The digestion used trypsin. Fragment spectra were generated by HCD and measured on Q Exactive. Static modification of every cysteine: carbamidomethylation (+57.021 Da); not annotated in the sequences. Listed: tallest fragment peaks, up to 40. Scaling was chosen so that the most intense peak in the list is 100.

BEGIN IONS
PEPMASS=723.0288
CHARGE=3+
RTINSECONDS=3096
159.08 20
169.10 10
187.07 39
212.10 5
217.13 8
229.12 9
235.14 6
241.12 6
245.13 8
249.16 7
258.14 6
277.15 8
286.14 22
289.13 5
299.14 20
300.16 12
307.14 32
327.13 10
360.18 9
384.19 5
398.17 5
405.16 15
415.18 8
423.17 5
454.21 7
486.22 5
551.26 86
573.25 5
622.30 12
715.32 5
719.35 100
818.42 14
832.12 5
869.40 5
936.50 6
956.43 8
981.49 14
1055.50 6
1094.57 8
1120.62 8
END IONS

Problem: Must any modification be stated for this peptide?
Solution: No, nothing to report.

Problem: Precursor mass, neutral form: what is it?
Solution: 2166.065 Da, the result of (m/z minus 1.00728) times 3.

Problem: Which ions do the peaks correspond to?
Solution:
- 159.08: a2
- 169.10: int(PA)
- 187.07: b2
- 217.13: int(PF-CO)
- 229.12: int(VE)
- 245.13: int(PF)
- 249.16: int(IY-CO)
- 258.14: a3
- 277.15: int(IY)
- 286.14: b3
- 289.13: y2-H2O
- 300.16: int(AVE)
- 307.14: y2
- 360.18: y6++
- 405.16: int(PFC)
- 415.18: b4
- 454.21: y3
- 486.22: b5
- 551.26: y4
- 573.25: int(PAPFC)
- 622.30: y5
- 715.32: b8
- 719.35: y6
- 818.42: y7
- 869.40: b10-H2O
- 956.43: b11-H2O
- 981.49: y8
- 1055.50: b12-H2O
- 1094.57: y9

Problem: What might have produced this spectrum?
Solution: DAVEATGATASVIYVPAPFCK (0.99)